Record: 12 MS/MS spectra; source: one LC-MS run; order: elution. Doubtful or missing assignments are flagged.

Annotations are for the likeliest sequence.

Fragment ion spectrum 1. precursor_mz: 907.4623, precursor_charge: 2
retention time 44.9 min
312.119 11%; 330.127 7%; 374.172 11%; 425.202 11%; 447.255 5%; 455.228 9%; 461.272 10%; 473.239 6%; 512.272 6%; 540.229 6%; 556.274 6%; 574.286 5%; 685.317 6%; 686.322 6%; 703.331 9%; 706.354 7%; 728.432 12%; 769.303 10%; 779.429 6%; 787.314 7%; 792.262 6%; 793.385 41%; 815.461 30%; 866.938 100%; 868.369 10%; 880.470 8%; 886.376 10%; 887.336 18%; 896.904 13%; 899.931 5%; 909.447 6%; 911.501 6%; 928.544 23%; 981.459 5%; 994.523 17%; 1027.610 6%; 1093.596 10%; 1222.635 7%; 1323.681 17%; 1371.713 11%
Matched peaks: 461.27 y5; 728.43 y8; 815.46 y9; 928.54 y10; 1027.61 y11; 1371.71 y14; 330.13 b3; 787.31 b7; 886.38 b8; 312.12 b3-18; 425.20 b4-18; 540.23 b5-18; 769.30 b7-18; 868.37 b8-18; 981.46 b9-18
Candidate: [Acetyl]-SEAIDNDVISPAVGSGIK
Assignment confidence: 25%
Lower-ranked matches: something unlisted 75%

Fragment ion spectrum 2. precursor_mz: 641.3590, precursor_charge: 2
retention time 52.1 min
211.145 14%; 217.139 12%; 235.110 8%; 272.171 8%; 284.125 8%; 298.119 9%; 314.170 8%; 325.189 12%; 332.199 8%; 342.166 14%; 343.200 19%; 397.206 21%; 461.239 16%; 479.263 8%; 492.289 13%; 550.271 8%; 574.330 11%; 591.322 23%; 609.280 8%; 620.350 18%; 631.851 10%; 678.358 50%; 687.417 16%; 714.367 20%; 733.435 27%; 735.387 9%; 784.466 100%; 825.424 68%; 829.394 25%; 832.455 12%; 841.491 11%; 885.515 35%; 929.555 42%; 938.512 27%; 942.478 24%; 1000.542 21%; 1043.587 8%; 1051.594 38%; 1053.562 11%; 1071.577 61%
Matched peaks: 574.33 y5; 687.42 y6; 784.47 y7; 885.52 y8; 1000.54 y9; 1071.58 y10; 211.15 b2; 397.21 b4; 1053.56 y10-18
Candidate: [Delta:H(2)C(2)]-LAADTPLLTGQR
Assignment confidence: 80%
Lower-ranked matches: something unlisted 20%

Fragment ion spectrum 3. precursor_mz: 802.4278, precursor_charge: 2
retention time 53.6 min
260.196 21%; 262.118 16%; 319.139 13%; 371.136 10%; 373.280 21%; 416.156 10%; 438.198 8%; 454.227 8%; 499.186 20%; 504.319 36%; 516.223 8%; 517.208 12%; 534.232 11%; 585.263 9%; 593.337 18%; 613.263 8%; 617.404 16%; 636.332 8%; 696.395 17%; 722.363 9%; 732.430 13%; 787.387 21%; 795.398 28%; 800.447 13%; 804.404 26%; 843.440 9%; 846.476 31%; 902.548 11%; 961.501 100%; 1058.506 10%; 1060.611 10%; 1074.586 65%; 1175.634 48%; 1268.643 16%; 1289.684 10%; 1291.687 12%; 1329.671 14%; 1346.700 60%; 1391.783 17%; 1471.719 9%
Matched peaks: 593.34 b5; 902.55 b8; 1060.61 b10
Candidate: LTHQLPLVSAYSQF
Assignment confidence: 60%
Lower-ranked matches: something unlisted 40%

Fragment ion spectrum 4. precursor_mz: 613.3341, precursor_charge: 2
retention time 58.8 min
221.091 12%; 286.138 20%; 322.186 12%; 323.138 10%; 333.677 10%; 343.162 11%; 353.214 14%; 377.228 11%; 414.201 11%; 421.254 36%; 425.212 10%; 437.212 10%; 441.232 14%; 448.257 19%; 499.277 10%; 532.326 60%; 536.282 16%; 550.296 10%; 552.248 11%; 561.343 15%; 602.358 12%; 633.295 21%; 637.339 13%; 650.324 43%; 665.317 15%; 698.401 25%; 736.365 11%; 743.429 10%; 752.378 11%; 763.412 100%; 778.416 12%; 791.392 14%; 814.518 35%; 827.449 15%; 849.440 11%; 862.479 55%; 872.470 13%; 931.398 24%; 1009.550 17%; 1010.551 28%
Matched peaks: 377.23 y3; 448.26 y4; 561.34 y5; 698.40 y6; 827.45 y7; 499.28 y9(2+); 286.14 b3; 665.32 b6; 778.42 b7; 849.44 b8
Candidate: LDGIEHIAMVK
Assignment confidence: 99%
Order not fixed by the main ion series: L1-D2, M9-K11

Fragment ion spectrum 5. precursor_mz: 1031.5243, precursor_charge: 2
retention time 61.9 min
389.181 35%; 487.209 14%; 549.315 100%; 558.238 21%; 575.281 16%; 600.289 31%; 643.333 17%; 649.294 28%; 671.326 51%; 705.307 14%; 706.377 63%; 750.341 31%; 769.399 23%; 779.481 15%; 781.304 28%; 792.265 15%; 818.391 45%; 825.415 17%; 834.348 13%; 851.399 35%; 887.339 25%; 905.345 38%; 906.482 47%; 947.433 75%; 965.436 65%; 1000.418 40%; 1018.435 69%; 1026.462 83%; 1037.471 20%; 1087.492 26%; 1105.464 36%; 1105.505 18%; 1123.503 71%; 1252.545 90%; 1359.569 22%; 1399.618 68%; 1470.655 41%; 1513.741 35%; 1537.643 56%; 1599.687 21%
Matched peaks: 549.32 y5; 906.48 y8; 825.42 y14(2+); 779.48 b7; 1513.74 b13
Candidate: ELGLPIRPEC[Trioxidation]PM[Oxidation]IGFIGR
Assignment confidence: 35%
Lower-ranked matches: something unlisted 65%

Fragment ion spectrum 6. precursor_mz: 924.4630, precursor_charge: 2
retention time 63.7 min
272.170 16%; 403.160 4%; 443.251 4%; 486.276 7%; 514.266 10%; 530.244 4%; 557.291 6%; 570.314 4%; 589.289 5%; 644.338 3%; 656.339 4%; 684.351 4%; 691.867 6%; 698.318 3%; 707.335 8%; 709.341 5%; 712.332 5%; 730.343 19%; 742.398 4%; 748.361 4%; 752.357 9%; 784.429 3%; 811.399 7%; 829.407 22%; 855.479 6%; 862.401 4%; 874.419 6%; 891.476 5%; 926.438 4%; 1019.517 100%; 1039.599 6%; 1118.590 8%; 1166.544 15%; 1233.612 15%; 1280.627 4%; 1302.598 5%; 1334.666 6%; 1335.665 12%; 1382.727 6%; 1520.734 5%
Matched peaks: 656.34 y5; 874.42 y7; 1302.60 y11; 443.25 b4
Candidate: SIIETGELEAM[Oxidation]SFFQK selected as M+2
Assignment confidence: 65%
Lower-ranked matches: something unlisted 35%

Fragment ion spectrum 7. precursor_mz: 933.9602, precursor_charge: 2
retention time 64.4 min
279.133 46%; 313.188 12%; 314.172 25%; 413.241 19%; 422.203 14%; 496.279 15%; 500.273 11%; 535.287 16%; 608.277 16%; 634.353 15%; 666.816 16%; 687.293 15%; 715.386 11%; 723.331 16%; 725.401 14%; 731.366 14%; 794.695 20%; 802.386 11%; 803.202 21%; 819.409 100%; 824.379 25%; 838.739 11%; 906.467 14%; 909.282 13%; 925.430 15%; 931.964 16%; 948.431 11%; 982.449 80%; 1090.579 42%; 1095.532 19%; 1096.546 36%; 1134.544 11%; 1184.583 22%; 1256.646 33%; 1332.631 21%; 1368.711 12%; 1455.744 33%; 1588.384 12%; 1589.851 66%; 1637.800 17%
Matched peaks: 422.20 y4; 535.29 y5; 634.35 y6; 687.29 b7; 1332.63 b14
Candidate: TNDLAGDGTTTSVVLAQGF
Assignment confidence: 60%
Lower-ranked matches: something unlisted 40%

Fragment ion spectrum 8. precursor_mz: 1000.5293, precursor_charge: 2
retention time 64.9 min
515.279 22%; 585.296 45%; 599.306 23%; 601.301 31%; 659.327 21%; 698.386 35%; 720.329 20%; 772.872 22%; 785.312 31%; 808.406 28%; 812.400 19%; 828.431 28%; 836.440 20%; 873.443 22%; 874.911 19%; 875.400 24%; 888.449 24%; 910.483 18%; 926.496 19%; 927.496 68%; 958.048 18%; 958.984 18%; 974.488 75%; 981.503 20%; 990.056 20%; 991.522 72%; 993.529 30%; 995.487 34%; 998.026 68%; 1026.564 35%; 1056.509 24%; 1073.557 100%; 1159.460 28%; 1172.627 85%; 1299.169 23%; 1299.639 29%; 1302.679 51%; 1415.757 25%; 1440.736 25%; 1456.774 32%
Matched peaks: 873.44 y8; 974.49 y9; 1073.56 y10; 1172.63 y11; 1456.77 y15; 601.30 b6; 828.43 b9; 927.50 b10; 1026.56 b11; 926.50 y19-17(2+); 991.52 prec-18(2+)
Candidate: MLLDAGGGIVVTNDGN[Deamidated]AILR
Assignment confidence: 50%
Lower-ranked matches: MLLDAGGGIVVTN[Deamidated]DGNAILR 35%; something unlisted 15%
Same sequence; the site is what is uncertain.

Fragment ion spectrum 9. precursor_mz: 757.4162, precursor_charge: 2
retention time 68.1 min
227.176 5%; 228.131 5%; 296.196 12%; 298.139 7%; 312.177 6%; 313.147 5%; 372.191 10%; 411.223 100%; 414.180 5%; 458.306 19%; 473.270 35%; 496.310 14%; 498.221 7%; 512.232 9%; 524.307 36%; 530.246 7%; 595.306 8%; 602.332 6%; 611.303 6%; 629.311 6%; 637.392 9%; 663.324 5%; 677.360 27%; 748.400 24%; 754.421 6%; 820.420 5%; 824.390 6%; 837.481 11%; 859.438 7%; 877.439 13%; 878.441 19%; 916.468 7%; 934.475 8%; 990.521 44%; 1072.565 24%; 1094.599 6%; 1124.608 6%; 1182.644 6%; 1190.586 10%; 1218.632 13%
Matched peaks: 473.27 y5; 677.36 y7; 748.40 y8; 877.44 y9; 990.52 y10; 1218.63 y12; 296.20 b3; 411.22 b4; 524.31 b5; 637.39 b6; 837.48 b8; 602.33 y6-18; 859.44 y9-18; 496.31 a5; 227.18 internal II
Candidate: [Delta:H(2)C(2)]-LGVDIIEAGFPAASK
Assignment confidence: 90%
Order not fixed by the main ion series: L1-V3, G9-F10, P11-K15

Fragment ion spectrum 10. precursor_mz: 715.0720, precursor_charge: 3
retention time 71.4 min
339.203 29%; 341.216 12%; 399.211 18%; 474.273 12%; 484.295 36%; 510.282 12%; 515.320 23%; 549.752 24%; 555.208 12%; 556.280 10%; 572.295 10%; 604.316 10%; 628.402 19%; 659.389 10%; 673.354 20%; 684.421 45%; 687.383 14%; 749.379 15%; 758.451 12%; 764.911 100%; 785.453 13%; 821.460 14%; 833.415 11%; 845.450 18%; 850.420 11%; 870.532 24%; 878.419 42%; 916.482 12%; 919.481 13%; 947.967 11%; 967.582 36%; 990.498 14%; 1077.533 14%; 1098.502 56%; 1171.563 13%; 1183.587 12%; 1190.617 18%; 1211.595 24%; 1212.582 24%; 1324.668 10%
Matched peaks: 515.32 y5; 628.40 y6; 870.53 y8; 967.58 y9; 484.30 y9(2+); 341.22 b3; 785.45 b7
Candidate: LVQPTFVLDYPIEISPLAK
Assignment confidence: 90%
Order not fixed by the main ion series: L1-Q3, P4-V7, L8-Y10, I12-E13, S15-K19

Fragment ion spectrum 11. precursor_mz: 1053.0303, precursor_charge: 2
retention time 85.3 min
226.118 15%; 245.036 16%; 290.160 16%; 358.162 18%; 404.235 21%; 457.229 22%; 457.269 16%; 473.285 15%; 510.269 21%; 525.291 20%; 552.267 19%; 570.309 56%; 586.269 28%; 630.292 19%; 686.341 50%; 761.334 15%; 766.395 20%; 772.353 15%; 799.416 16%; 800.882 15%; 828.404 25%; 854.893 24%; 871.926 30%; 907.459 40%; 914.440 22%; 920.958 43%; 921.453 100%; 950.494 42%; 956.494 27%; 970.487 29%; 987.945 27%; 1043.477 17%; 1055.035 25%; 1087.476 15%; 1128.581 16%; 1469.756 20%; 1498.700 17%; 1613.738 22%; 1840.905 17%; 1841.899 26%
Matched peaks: 950.49 y8; 358.16 b3; 570.31 b5; 828.40 b7; 1498.70 b13; 1613.74 b14; 1840.91 b16; 920.96 b16(2+); 970.49 b17(2+); 457.23 internal DELV; 1841.90 b16 isotope
Candidate: IDELVEEDLVDDLDKVVF
Assignment confidence: 70%
Lower-ranked matches: something unlisted 30%

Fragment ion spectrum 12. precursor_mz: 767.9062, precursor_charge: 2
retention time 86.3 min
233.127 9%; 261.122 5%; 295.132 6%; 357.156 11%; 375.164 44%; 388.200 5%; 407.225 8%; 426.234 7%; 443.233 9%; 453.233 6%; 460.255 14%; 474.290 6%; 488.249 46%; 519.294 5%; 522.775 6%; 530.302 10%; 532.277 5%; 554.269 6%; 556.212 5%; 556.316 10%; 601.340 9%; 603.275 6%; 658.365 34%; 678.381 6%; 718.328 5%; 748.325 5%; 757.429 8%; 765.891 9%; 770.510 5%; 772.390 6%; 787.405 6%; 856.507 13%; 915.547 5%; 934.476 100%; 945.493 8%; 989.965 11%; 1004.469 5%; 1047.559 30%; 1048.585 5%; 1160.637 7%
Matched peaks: 658.37 y5; 787.41 y6; 934.48 y7; 1047.56 y8; 1160.64 y9; 261.12 b2; 375.16 b3; 488.25 b4; 601.34 b5; 357.16 b3-18; 233.13 a2; 460.26 a4
Candidate: [Delta:H(2)C(2)]-FSNLIFEPLWSR
Assignment confidence: 90%
Order not fixed by the main ion series: F1-S2, P8-R12

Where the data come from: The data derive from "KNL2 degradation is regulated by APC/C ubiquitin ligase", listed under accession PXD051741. Sample origin: Arabidopsis thaliana. The sample: extract: IgG bead affinity purification, in-gel tryptic digest. Digestion: trypsin. The data come from maXis.